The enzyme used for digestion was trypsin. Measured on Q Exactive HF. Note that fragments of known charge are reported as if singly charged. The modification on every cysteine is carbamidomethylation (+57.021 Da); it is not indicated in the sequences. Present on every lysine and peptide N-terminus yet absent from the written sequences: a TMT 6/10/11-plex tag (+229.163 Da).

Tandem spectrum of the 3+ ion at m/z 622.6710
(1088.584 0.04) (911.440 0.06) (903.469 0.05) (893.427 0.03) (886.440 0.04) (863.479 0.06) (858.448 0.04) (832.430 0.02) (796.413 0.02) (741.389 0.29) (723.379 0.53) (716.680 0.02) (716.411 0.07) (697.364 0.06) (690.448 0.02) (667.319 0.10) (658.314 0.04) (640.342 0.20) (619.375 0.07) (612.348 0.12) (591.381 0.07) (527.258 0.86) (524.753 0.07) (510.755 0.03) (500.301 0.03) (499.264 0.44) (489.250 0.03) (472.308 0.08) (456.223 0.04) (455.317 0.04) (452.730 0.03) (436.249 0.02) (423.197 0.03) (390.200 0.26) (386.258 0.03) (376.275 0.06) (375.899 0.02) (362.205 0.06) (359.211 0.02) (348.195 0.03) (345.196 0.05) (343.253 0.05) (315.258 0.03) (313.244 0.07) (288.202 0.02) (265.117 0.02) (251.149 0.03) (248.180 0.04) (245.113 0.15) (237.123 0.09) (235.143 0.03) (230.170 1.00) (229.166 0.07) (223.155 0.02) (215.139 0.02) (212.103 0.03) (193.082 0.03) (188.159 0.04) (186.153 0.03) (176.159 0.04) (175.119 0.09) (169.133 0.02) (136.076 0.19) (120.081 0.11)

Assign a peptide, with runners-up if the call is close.
CHLTYVFNKPE
Estimated confidence: 99%

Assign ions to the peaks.
230.17 -> intact tag, 527.26 -> b2+, 723.38 -> b4-H2O+, 499.26 -> a2+, 741.39 -> b4+, 390.20 -> b1+, 640.34 -> b3+, 136.08 -> imm. Y, 245.11 -> y2+, 612.35 -> a3+, 120.08 -> imm. F, 237.12 -> internal TY-CO, 472.31 -> internal NK, 716.41 -> y4+, 619.38 -> internal FNK, 863.48 -> y5+, 362.21 -> a1+, 455.32 -> internal KP, 886.44 -> b5-H2O+, 251.15 -> internal HL, 452.73 -> b5++, 215.14 -> internal LT, 265.12 -> internal TY, 223.16 -> internal HL-CO

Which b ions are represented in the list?
b1, b2, b3, b4 and b5.

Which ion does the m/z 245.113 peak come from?
At m/z 245.113: y2+, corresponding to the last 2 residues (PE), charge 1+.

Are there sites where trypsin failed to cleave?
None present.